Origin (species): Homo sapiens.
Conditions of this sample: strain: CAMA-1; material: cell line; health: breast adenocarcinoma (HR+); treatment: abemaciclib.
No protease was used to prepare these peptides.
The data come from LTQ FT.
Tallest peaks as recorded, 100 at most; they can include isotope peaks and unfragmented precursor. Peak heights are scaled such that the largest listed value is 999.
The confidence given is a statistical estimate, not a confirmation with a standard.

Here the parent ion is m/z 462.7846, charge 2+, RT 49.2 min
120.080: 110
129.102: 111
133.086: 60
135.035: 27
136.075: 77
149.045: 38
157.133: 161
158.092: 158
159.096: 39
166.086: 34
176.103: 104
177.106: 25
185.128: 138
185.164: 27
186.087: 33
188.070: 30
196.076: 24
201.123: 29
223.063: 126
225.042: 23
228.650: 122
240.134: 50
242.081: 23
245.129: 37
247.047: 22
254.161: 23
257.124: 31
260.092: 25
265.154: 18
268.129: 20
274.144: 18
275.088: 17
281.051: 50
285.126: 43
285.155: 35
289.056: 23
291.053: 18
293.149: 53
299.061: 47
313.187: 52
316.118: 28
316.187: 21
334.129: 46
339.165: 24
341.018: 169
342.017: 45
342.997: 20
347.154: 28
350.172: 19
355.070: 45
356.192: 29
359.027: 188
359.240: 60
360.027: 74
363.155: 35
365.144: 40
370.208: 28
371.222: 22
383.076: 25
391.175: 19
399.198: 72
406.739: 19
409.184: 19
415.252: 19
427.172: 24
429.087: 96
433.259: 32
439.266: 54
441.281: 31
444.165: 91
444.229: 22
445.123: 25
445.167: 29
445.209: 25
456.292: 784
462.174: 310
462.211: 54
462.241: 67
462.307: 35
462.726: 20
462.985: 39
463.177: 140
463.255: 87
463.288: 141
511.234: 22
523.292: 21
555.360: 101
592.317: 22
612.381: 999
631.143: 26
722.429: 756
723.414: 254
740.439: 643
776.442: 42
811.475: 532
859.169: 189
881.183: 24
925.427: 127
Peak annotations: 359.240 y3 +RAL, 456.292 y4 +P, 228.650 y4^2, 555.360 y5 +V, 612.381 y6 +G, 740.439 y7 +Q, 811.475 y8 +A, 185.128 b2 +IA, 313.187 b3 +Q, 370.208 b4 +G, 722.429 b7 +VPR, 439.266 y4-NH3, 723.414 y7-NH3, 776.442 b8-NH3, 157.133 a2, 158.092 internal QG-CO, 186.087 internal QG, 254.161 internal PR, 257.124 internal AQG, 285.155 internal QGV, 356.192 internal AQGV, 159.096 internal QG-CO 13C
Best candidate: IAQGVPRAL
Confidence: near certain
Chemical formula: C41H73N13O11
Theoretical neutral mass: 923.5553 Da
Bond coverage: 7 of 8
Precursor neutral mass: 923.555 Da